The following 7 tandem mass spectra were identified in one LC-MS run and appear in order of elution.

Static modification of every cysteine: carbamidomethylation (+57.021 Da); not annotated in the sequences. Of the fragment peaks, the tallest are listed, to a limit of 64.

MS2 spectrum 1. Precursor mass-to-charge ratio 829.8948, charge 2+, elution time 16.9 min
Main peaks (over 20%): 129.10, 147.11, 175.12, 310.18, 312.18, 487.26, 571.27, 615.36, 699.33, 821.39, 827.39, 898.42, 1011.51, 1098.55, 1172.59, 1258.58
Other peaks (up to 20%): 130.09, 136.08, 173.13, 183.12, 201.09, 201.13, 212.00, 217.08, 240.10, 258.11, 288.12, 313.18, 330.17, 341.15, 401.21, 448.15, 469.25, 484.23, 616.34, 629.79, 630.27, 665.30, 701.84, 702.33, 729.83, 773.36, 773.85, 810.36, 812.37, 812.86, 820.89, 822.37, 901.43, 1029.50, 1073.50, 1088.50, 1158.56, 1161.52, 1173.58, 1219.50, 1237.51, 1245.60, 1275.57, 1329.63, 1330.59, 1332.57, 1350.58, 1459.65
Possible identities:
1. ISEACSLAQQSGDHR, near certain, 99%
Peaks accounted for: 175.12 y1, 312.18 y2, 484.23 y4, 571.27 y5, 699.33 y6, 827.39 y7, 898.42 y8, 1011.51 y9, 1098.55 y10, 1258.58 y11, 629.79 y11^2, 1329.63 y12, 665.30 y12^2, 729.83 y13^2, 773.36 y14^2, 201.13 b2, 330.17 b3, 401.21 b4, 810.36 y7-NH3, 183.12 b2-H2O, 630.27 b6-H2O, 1330.59 b13-NH3, 173.13 a2, 820.89 prec-H2O^2, 201.09 internal EA, 217.08 internal SE, 288.12 internal SEA, 448.15 internal SEAC

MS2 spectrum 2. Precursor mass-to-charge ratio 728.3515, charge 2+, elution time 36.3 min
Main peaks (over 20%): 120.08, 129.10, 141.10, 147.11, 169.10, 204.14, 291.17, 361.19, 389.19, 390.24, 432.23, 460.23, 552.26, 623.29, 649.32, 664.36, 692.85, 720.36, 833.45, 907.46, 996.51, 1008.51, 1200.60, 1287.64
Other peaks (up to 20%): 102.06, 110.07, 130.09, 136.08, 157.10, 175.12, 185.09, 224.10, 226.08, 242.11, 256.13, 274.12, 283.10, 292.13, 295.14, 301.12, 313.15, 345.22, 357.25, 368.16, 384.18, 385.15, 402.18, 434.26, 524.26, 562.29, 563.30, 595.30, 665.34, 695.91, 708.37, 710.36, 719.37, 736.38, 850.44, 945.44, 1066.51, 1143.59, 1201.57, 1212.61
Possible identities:
1. ENGFTGWTETSVK, near certain, 99%
Peaks accounted for: 147.11 y1, 434.26 y4, 664.36 y6, 850.44 y7, 907.46 y8, 1008.51 y9, 1212.61 y11, 301.12 b3, 129.10 y1-H2O, 130.09 y1-NH3, 226.08 b2-H2O, 102.06 a1, 120.08 immonium F

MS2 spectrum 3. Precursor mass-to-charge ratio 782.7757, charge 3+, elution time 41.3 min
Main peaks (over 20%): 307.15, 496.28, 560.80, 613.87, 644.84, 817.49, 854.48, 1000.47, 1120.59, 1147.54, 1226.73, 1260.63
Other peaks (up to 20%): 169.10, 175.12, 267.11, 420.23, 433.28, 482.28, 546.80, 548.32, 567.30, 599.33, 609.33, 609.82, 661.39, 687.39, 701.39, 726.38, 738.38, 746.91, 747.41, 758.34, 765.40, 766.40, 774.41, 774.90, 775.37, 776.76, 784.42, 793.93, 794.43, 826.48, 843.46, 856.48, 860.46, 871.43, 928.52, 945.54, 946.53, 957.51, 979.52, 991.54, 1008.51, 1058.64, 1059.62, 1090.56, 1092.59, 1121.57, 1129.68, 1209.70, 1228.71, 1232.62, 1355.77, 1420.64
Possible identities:
1. RLEAELAAHEPAIQGVLDTGKK, near certain, 99%
Peaks accounted for: 433.28 y4, 548.32 y5, 661.39 y6, 817.49 y8, 945.54 y9, 1058.64 y10, 1129.68 y11, 1226.73 y12, 613.87 y12^2, 1355.77 y13, 746.91 y14^2, 599.33 b5, 854.48 b8, 991.54 b9, 496.28 b9^2, 1120.59 b10, 560.80 b10^2, 609.33 b11^2, 644.84 b12^2, 701.39 b13^2, 793.93 b15^2, 843.46 b16^2, 957.51 b18^2, 928.52 y9-NH3, 1209.70 y12-NH3, 826.48 a8, 1092.59 a10, 776.76 prec-H2O^3, 169.10 internal PA, 267.11 internal HE, 747.41 y14^2+i, 794.43 b15^2+i

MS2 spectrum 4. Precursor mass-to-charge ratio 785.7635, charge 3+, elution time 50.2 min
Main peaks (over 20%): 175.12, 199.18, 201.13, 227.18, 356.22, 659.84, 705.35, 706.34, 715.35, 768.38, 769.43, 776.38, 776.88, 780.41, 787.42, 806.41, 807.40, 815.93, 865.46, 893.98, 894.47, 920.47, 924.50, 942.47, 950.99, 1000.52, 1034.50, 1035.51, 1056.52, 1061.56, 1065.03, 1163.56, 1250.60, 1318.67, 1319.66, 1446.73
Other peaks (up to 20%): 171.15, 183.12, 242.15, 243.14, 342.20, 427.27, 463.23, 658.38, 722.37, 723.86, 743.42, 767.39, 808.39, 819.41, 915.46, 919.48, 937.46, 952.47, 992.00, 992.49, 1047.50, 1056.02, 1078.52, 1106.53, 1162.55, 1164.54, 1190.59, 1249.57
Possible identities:
1. LLEVNGVALQGAEHHEAVEALR, near certain, 99%
Peaks accounted for: 175.12 y1, 658.38 y6, 787.42 y7, 924.50 y8, 1061.56 y9, 1190.59 y10, 1318.67 y12, 659.84 y12^2, 1446.73 y13, 723.86 y13^2, 780.41 y14^2, 815.93 y15^2, 865.46 y16^2, 893.98 y17^2, 950.99 y18^2, 1000.52 y19^2, 1065.03 y20^2, 227.18 b2, 356.22 b3, 769.43 y7-H2O, 715.35 y13-NH3^2, 807.40 y15-NH3^2, 942.47 y18-NH3^2, 992.00 y19-NH3^2, 1056.02 y20-H2O^2, 1056.52 y20-NH3^2, 199.18 a2, 242.15 internal LQ, 243.14 internal LE

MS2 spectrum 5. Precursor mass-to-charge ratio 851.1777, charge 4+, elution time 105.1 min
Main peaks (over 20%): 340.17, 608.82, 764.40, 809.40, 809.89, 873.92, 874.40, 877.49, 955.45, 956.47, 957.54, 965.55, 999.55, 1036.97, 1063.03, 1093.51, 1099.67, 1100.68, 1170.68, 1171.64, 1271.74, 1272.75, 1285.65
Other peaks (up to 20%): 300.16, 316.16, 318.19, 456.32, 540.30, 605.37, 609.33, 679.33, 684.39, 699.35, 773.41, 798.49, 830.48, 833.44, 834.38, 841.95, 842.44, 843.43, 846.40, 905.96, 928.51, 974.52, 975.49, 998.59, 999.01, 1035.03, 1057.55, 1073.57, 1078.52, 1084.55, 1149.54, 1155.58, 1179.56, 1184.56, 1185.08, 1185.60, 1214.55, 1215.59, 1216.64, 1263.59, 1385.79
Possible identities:
1. SHPTILDIPNQLYYEGELQACADVVDRER, very likely, 90%
Peaks accounted for: 773.41 y6, 809.40 y14^2, 873.92 y15^2, 955.45 y16^2, 1036.97 y17^2, 1093.51 y18^2, 1214.55 y20^2, 764.40 b7, 877.49 b8, 974.52 b9, 1216.64 b11, 608.82 b11^2, 300.16 internal GEL, 540.30 internal PTILD

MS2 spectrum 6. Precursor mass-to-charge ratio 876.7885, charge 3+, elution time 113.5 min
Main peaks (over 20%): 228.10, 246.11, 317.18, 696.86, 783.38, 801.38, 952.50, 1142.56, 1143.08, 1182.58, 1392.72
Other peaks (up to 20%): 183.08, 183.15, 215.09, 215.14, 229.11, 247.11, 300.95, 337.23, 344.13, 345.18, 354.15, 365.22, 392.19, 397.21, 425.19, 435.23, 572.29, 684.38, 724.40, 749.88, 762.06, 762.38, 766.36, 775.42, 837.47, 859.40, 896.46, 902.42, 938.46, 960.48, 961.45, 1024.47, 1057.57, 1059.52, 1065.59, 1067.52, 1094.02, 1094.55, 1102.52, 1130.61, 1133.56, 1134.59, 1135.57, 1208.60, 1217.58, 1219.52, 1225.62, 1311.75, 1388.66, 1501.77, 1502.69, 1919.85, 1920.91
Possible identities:
1. SSAVPPGLPVYLDLCYIPNHSNSK, very likely, 90%
Peaks accounted for: 435.23 y4, 783.38 y7, 392.19 y7^2, 896.46 y8, 1059.52 y9, 960.48 y16^2, 1142.56 y20^2, 246.11 b3, 345.18 b4, 766.36 y7-NH3, 1133.56 y20-H2O^2, 228.10 b3-H2O, 317.18 a4

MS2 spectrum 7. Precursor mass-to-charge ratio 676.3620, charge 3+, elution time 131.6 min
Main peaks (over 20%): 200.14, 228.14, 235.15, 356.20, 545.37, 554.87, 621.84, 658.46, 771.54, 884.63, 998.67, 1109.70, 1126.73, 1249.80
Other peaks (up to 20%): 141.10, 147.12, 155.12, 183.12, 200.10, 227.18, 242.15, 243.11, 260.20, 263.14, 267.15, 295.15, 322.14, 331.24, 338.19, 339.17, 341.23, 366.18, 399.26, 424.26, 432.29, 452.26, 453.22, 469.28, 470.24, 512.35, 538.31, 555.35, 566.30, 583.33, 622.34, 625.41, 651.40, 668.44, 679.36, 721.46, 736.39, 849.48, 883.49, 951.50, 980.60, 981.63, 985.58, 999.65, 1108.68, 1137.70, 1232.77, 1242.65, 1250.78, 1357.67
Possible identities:
1. YVFFLDPCNLDLINRK, very likely, 90%
Peaks accounted for: 147.12 y1, 985.58 y8, 1242.65 y10, 621.84 y10^2, 1357.67 y11, 679.36 y11^2, 263.14 b2, 235.15 a2

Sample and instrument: Sample source (organism): Homo sapiens. Recorded for this sample: strain: HK-2; material: cells. Proteins were proteolysed with trypsin. Mass spectrometer: Q Exactive. Fragmentation method: HCD.